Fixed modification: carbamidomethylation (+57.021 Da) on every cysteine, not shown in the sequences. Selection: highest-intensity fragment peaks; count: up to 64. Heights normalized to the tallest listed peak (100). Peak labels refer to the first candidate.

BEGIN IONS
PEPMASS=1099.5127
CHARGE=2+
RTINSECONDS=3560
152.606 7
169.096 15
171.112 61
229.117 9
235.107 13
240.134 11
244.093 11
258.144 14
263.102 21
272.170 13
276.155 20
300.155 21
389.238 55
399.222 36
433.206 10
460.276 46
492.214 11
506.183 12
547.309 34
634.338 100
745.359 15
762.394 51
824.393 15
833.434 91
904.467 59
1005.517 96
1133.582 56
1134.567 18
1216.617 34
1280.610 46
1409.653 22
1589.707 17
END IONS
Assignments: b2 (171.112); internal LD (229.117); internal DF-CO (235.107); internal DQ (244.093); y2-H2O (258.144); internal DF (263.102); y2 (276.155); internal ALD (300.155); y3 (389.238); b4 (399.222); y4 (460.276); internal DFDQ (506.183); y5 (547.309); y6 (634.338); y7 (762.394); y8 (833.434); y9 (904.467); y10 (1005.517); y11 (1133.582); y12-CH4SO (1216.617); y12 (1280.610); y13 (1409.653)
Assignment: VALDFDQEM(+15.99)QTAAQSSALEK [99%]
Elemental formula: C92H148N24O36S
Calculated monoisotopic mass: 2197.0209 Da
Precursor error: -4.6 ppm
Explained intensity: 87%
Bonds covered: 14 of 19
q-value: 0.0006
Protein: Actin (PANT1444_LOCUS18605, A0A6T7U5C1)
Residues: 220-239
Protein's organism: Phaeocystis antarctica
Residues the ladder does not order: V1-A2, L3-D4, F5-Q7, E19-K20

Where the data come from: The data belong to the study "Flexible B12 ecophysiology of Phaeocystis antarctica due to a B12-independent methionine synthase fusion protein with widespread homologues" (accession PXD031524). The sample was obtained from Phaeocystis antarctica. Protein digestion was performed with trypsin. The data come from Q Exactive.